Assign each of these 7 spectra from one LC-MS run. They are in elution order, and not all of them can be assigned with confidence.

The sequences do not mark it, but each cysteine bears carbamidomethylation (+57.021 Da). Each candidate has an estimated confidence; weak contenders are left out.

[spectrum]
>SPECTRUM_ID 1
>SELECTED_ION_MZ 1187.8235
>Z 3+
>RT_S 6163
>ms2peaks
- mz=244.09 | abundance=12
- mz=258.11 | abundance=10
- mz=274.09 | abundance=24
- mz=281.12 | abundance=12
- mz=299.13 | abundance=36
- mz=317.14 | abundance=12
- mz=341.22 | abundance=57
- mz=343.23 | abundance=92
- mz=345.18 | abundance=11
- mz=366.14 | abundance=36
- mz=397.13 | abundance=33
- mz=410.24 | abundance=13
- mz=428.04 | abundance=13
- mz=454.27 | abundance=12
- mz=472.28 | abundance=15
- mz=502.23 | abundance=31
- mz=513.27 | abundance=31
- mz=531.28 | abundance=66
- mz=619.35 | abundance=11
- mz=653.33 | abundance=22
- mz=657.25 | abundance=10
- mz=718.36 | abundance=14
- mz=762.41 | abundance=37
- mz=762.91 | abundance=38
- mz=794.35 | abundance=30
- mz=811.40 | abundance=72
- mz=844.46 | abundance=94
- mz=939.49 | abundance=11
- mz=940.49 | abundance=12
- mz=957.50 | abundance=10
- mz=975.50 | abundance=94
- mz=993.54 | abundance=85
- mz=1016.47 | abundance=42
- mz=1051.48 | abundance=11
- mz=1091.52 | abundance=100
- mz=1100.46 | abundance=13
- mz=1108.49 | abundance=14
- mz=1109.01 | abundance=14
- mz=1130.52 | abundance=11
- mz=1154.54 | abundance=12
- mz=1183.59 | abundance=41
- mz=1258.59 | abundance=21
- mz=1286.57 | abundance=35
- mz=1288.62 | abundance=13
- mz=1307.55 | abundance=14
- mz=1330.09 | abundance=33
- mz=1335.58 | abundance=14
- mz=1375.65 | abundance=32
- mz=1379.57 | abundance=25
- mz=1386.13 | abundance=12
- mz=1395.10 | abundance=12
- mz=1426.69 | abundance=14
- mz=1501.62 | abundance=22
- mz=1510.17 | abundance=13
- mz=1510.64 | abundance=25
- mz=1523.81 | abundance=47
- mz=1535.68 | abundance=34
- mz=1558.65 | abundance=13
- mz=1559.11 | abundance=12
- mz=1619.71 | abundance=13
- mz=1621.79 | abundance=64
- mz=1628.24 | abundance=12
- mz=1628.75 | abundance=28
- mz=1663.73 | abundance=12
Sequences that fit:
1) GATSQDDESGGIEDS[Phospho]PDRGACSTPDMPQFEPVK with an M+1 precursor: 0.90
Mods: phosphorylation on S15
Ions assigned:
| m/z | ion |
|---|---|
| 299.13 | b4-H2O |
| 317.14 | b4 |
| 343.23 | y3 |
| 454.27 | y4-H2O |
| 472.28 | y4 |
| 502.23 | PQFE internal |
| 619.35 | y5 |
| 657.25 | b7-H2O |
| 844.46 | y7 |
| 957.50 | y8-H2O |
| 975.50 | y8 |
| 1016.47 | y18++ |
| 1100.46 | b12-H2O |
| 1108.49 | y20-H3PO4++ |
| 1286.57 | y24-H3PO4++ |
| 1288.62 | y11 |
| 1330.09 | y25-H3PO4++ |
| 1335.58 | y24++ |
| 1375.65 | y12 |
| 1535.68 | y13 |
| 1558.65 | y28++ |
| 1663.73 | y15 |

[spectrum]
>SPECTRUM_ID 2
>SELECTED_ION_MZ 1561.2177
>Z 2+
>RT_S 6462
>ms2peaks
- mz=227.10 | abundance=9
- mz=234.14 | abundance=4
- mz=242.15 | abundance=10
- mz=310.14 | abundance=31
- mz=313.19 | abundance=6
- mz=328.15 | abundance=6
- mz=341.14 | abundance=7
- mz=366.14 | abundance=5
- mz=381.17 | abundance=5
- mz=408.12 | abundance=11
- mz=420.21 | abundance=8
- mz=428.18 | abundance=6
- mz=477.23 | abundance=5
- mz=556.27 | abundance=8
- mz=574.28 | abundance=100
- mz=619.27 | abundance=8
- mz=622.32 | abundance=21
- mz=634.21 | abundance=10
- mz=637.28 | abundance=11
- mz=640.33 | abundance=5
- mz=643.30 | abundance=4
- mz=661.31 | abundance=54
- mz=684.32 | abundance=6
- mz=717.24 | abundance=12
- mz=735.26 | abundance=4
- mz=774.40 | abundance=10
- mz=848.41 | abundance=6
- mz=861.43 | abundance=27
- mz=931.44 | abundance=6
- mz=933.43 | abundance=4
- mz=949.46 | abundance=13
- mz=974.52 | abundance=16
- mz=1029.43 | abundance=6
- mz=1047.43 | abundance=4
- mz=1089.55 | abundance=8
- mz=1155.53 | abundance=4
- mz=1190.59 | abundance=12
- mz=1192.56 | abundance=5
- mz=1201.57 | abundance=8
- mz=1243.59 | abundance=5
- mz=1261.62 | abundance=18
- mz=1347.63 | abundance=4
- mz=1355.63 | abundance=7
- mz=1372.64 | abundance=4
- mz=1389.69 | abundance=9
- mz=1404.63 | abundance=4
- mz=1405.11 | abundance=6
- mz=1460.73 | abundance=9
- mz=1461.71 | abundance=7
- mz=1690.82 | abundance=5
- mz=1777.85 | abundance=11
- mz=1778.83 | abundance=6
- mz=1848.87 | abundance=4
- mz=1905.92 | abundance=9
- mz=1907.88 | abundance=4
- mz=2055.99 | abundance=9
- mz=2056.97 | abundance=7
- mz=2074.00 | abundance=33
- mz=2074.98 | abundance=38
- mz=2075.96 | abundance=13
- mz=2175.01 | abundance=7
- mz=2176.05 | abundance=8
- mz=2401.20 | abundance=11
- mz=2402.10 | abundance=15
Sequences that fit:
1) AGLAPETPET[Phospho]PAGASETAQATDLSLSPGGESK with an M+1 precursor: 0.50
2) AGLAPET[Phospho]PETPAGASETAQATDLSLSPGGESK with an M+1 precursor: 0.45
Ions assigned for the first candidate:
| m/z | ion |
|---|---|
| 227.10 | PE internal |
| 234.14 | y2 |
| 242.15 | b3 |
| 310.14 | PET-H2O internal |
| 313.19 | b4 |
| 328.15 | PET internal |
| 341.14 | PGGE internal |
| 408.12 | PET[Phospho] internal |
| 420.21 | y4 |
| 428.18 | PGGES internal |
| 477.23 | y5 |
| 556.27 | y6-H2O |
| 574.28 | y6 |
| 622.32 | b7-H2O |
| 640.33 | b7 |
| 643.30 | y7-H2O |
| 661.31 | y7 |
| 735.26 | PETPET[Phospho] internal |
| 774.40 | y8 |
| 848.41 | b9-H2O |
| 861.43 | y9 |
| 949.46 | b10-H3PO4 |
| 974.52 | y10 |
| 1029.43 | b10-H2O |
| 1047.43 | b10 |
| 1089.55 | y11 |
| 1190.59 | y12 |
| 1261.62 | y13 |
| 1355.63 | y28-H3PO4++ |
| 1372.64 | y14-NH3 |
| 1389.69 | y14 |
| 1404.63 | y28++ |
| 1460.73 | y15 |
| 1690.82 | y17 |
| 1777.85 | y18 |
| 1848.87 | y19 |
| 1905.92 | y20 |
| 2055.99 | y22-H2O |
| 2056.97 | y22-NH3 |
| 2074.00 | y22 |

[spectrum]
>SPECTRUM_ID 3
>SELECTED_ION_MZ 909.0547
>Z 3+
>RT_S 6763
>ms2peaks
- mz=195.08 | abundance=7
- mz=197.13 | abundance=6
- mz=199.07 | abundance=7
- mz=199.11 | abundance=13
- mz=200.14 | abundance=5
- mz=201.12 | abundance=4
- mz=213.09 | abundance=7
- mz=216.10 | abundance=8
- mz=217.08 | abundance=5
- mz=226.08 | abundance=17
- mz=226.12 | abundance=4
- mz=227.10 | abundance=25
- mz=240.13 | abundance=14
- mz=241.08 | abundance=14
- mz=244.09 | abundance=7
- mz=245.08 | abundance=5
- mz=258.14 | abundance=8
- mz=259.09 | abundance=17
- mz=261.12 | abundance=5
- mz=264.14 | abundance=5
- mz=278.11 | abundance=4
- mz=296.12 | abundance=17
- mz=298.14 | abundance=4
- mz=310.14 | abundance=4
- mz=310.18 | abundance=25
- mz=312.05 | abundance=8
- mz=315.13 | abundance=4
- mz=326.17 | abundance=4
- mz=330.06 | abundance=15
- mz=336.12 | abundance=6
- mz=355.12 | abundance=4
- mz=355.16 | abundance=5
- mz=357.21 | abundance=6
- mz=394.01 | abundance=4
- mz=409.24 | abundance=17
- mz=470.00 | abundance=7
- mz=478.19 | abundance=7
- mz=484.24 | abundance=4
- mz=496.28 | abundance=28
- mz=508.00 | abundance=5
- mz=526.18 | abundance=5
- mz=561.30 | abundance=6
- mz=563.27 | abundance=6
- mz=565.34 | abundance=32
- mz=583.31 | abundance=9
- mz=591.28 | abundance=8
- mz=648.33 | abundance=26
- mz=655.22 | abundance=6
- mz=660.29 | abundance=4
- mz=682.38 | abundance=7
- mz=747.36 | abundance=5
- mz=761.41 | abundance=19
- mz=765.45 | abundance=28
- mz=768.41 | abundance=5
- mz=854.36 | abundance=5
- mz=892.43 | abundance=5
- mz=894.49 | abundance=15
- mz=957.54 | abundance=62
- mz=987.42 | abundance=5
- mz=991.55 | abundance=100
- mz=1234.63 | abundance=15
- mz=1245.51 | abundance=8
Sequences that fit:
1) AAYGDLS[Phospho]SEEEEENEPESLGVVYK with an M+1 precursor: 0.50
2) AAYGDLSS[Phospho]EEEEENEPESLGVVYK with an M+1 precursor: 0.35
From protein: RING finger protein 113A (RNF113A, F6V216)
Ions assigned for the first candidate:
| m/z | ion |
|---|---|
| 240.13 | SLG-H2O internal |
| 258.14 | SLG internal |
| 310.18 | y2 |
| 336.12 | YGD internal |
| 357.21 | SLGV internal |
| 409.24 | y3 |
| 478.19 | b5 |
| 484.24 | PESLG internal |
| 496.28 | y9++ |
| 565.34 | y5 |
| 583.31 | PESLGV internal |
| 591.28 | b6 |
| 765.45 | y7 |
| 894.49 | y8 |
| 991.55 | y9 |
| 1234.63 | y11 |

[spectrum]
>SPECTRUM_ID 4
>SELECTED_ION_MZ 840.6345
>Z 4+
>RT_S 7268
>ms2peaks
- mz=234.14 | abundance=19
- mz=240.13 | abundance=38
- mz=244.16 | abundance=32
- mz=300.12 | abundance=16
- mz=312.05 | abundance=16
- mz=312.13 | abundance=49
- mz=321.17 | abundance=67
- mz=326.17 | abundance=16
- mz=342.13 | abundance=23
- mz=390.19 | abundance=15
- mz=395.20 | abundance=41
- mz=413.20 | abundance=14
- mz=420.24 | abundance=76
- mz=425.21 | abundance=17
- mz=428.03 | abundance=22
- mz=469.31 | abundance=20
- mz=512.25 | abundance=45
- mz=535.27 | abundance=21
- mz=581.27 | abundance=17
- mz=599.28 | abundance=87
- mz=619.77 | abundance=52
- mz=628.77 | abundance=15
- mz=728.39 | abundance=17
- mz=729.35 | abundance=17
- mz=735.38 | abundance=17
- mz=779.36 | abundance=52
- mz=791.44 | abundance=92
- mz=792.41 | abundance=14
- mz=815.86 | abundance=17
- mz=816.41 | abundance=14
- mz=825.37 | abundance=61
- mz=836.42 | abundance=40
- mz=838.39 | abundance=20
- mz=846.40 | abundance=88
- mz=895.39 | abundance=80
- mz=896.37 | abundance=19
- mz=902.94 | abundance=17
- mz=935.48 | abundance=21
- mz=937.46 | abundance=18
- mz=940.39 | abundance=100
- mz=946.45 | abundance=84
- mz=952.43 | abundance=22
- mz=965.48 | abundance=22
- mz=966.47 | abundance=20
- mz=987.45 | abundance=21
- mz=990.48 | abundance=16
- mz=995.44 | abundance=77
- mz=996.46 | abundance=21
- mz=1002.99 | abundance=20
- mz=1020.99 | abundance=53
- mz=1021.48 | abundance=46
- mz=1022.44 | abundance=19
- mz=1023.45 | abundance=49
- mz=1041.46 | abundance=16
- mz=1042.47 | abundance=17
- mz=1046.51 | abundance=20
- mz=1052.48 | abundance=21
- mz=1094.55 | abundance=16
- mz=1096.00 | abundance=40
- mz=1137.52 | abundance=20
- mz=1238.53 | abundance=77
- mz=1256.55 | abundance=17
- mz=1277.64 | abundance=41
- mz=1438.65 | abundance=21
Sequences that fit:
1) WPEVSPEDTQSLSLSEES[Phospho]PSKETSLDVSSK with an M+1 precursor: 0.90
2) WPEVSPEDTQSLSLS[Phospho]EESPSKETSLDVSSK with an M+1 precursor: 0.10
Mods: phosphorylation on S18
Ions assigned for the first candidate:
| m/z | ion |
|---|---|
| 234.14 | y2 |
| 321.17 | y3 |
| 326.17 | PEV internal |
| 342.13 | PED internal |
| 413.20 | PEVS internal |
| 420.24 | y4 |
| 512.25 | b4 |
| 535.27 | y5 |
| 581.27 | b5-H2O |
| 599.28 | b5 |
| 735.38 | y7 |
| 825.37 | b7 |
| 836.42 | y8 |
| 846.40 | y16-H3PO4++ |
| 895.39 | y16++ |
| 902.94 | y17-H3PO4++ |
| 940.39 | b8 |
| 946.45 | y18-H3PO4++ |
| 965.48 | y9 |
| 995.44 | y18++ |
| 1002.99 | y19-H3PO4++ |
| 1023.45 | b9-H2O |
| 1041.46 | b9 |
| 1046.51 | y20-H3PO4++ |
| 1238.53 | b11-H2O |
| 1256.55 | b11 |
| 1277.64 | y12 |
| 1438.65 | b13-H2O |

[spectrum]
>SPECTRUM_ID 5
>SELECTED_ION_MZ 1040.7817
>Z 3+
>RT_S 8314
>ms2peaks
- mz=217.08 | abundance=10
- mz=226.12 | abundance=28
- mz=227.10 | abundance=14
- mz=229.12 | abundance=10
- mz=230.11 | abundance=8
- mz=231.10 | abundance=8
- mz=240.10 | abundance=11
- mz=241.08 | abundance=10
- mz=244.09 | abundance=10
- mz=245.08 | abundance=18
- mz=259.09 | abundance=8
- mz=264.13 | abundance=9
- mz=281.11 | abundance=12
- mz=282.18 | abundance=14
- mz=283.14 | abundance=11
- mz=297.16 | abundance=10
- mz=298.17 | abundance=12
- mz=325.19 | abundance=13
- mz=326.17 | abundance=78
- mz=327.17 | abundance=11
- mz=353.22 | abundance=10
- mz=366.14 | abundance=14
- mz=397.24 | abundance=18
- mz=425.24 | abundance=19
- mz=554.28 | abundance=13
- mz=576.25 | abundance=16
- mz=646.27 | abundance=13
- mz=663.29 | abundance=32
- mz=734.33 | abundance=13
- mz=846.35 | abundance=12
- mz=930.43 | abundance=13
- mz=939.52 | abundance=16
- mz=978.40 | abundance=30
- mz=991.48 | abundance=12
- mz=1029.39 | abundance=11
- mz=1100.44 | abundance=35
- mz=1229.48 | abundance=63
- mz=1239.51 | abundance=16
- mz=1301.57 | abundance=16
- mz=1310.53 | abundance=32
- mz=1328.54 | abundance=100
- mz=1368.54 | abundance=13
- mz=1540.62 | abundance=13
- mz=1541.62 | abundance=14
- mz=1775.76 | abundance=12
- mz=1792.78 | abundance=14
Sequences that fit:
1) APLATGEDDDDEVPDLVENFDEASKN[Deamidated]EAN: 0.75
2) APLATGEDDDDEVPDLVENFDEASKNEAN[Deamidated]: 0.10
Ions assigned for the first candidate:
| m/z | ion |
|---|---|
| 217.08 | ED-CO internal |
| 229.12 | EV internal |
| 230.11 | ATG internal |
| 244.09 | EN internal |
| 245.08 | ED internal |
| 282.18 | b3 |
| 326.17 | EVP internal |
| 353.22 | b4 |
| 425.24 | VPDL internal |
| 554.28 | PDLVE internal |
| 576.25 | y5 |
| 646.27 | y6-NH3 |
| 663.29 | y6 |
| 734.33 | y7 |
| 846.35 | y8-NH3 |
| 978.40 | y9 |
| 1100.44 | b11 |
| 1229.48 | b12 |
| 1239.51 | y11 |
| 1310.53 | b13-H2O |
| 1328.54 | b13 |
| 1368.54 | y12 |
| 1540.62 | b15 |
| 1541.62 | b15 isotope |
| 1775.76 | y16-NH3 |
| 1792.78 | y16 |

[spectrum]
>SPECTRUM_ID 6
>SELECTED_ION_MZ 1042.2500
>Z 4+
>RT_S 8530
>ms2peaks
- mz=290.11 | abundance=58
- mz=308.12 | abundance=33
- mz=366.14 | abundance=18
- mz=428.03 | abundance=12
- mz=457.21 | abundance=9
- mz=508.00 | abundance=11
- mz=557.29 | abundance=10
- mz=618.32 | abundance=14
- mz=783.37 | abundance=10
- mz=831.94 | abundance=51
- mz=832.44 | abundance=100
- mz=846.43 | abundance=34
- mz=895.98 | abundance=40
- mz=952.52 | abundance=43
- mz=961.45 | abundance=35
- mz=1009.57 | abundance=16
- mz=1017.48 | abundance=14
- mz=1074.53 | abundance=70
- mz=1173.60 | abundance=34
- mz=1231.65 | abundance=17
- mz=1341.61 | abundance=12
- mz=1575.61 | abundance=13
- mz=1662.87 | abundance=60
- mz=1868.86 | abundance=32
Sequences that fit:
1) GSYMEVEDNRS[Phospho]QVETDDLILKPGVVHVIDIDRGEEK with an M+1 precursor: 0.55
2) GSYMEVEDNRSQVET[Phospho]DDLILKPGVVHVIDIDRGEEK with an M+1 precursor: 0.15
3) GS[Phospho]YMEVEDNRSQVETDDLILKPGVVHVIDIDRGEEK with an M+1 precursor: 0.10
4) GSYMEVEDN[Deamidated]RS[Phospho]QVETDDLILKPGVVHVIDIDRGEEK: 0.05
Ions assigned for the first candidate:
| m/z | ion |
|---|---|
| 290.11 | b3-H2O |
| 308.12 | b3 |
| 618.32 | y5 |
| 831.94 | y15++ |
| 832.44 | y15++ isotope |
| 846.43 | y7 |
| 895.98 | y16++ |
| 952.52 | y17++ |
| 961.45 | y8 |
| 1074.53 | y9 |
| 1173.60 | y10 |
| 1575.61 | b13 |
| 1662.87 | y15 |

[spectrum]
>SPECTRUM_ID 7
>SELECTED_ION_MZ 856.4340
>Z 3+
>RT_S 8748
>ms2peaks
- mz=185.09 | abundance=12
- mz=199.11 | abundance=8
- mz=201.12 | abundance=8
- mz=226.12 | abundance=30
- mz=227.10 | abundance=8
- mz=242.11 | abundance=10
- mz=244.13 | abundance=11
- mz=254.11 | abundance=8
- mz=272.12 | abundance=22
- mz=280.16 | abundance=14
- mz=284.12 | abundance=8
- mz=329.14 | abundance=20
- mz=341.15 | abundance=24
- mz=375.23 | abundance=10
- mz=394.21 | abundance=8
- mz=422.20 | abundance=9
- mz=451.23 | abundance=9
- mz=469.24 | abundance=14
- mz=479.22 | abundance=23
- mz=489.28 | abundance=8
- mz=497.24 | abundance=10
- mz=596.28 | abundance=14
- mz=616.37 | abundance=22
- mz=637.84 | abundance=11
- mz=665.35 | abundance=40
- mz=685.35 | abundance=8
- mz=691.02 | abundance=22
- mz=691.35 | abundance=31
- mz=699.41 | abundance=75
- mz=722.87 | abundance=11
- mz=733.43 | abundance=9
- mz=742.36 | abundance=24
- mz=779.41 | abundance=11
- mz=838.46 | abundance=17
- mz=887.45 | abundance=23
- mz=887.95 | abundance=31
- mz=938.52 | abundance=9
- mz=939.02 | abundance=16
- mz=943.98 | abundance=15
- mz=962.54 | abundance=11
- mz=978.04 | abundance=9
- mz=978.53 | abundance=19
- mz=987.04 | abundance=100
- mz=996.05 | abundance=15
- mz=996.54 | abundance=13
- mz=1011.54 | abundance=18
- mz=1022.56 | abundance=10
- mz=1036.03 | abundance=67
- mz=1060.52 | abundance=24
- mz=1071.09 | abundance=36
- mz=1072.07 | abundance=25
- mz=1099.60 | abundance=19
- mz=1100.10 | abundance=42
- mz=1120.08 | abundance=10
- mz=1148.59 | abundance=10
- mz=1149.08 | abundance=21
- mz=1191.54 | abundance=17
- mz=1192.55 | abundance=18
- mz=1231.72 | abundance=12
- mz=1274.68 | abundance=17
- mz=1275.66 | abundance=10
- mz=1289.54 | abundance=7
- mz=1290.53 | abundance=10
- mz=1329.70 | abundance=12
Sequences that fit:
1) N[Deamidated]GVGPAPSLSELDLRPPS[Phospho]PINLSR: 0.90
Mods: deamidation on N1 and phosphorylation on S18
Precursor mass error: +0.4 ppm
From protein: Proline-rich transmembrane protein 3 (PRRT3, F7HJU3)
Ions assigned:
| m/z | ion |
|---|---|
| 185.09 | PS internal |
| 201.12 | SL internal |
| 226.12 | GPA internal |
| 244.13 | a3 |
| 254.11 | b3-H2O |
| 272.12 | b3 |
| 329.14 | b4 |
| 375.23 | y3 |
| 469.24 | a6 |
| 479.22 | b6-H2O |
| 489.28 | y4 |
| 497.24 | b6 |
| 616.37 | y11-H3PO4++ |
| 665.35 | y11++ |
| 699.41 | y6 |
| 722.87 | y12++ |
| 779.41 | y13++ |
| 838.46 | y15-H3PO4++ |
| 887.45 | y15++ |
| 887.95 | y15++ isotope |
| 938.52 | y17-H3PO4++ |
| 939.02 | y17-H3PO4++ isotope |
| 943.98 | y16++ |
| 962.54 | y9-H3PO4 |
| 987.04 | y18-H3PO4++ |
| 1022.56 | y19-H3PO4++ |
| 1036.03 | y18++ |
| 1060.52 | y9 |
| 1071.09 | y20-H3PO4++ |
| 1099.60 | y21-H3PO4++ |
| 1100.10 | y21-H3PO4++ isotope |
| 1120.08 | y20++ |
| 1148.59 | y21++ |
| 1231.72 | y11-H3PO4 |
| 1329.70 | y11 |

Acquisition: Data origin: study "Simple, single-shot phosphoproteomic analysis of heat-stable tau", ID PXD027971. Species in the dataset: Macaca mulatta and Rattus norvegicus. The sample: material: dorsolateral prefrontal cortex; time: 7 years of age; age group: young; extract: heat-stable fraction, TiO2 phosphopeptide enrichment. Enzyme used for proteolysis: trypsin. Instrument used: Q Exactive.